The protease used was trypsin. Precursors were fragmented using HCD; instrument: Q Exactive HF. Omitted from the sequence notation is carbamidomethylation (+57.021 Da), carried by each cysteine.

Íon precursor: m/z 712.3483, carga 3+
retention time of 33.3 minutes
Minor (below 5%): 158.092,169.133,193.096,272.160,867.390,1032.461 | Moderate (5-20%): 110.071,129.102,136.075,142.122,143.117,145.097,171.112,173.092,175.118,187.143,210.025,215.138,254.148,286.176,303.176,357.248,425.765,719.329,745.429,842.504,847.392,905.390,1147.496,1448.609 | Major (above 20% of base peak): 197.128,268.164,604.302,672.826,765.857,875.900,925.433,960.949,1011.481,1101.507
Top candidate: ITAVGYGESRPVADN(+0.98)ATEAGR
Confidence in the match: 99%
PTMs: deamidation on N15
Molecular formula: C89H143N27O34
Mass error: -2.8 ppm
Matched intensity: 85%
Backbone bonds with an ion: 13 of 20
Neutral mass: 2134.023 Da
What each peak is: 136.075 (Imm-Y), 143.117 (int(AV-CO)), 145.097 (int(TA-CO)), 158.092 (y1-NH3), 171.112 (int(AV)), 173.092 (int(TA)), 175.118 (y1), 187.143 (a2), 197.128 (b2-H2O), 215.138 (b2), 254.148 (int(TAV-H2O)), 268.164 (b3-H2O), 272.160 (int(TAV)), 286.176 (b3), 303.176 (y3), 604.302 (y6), 672.826 (y13 2+), 719.329 (y7), 765.857 (y15 2+), 847.392 (y16 2+), 867.390 (y17-NH3 2+), 875.900 (y17 2+), 905.390 (y9), 925.433 (y18 2+), 960.949 (y19 2+), 1011.481 (y20 2+), 1101.507 (y11)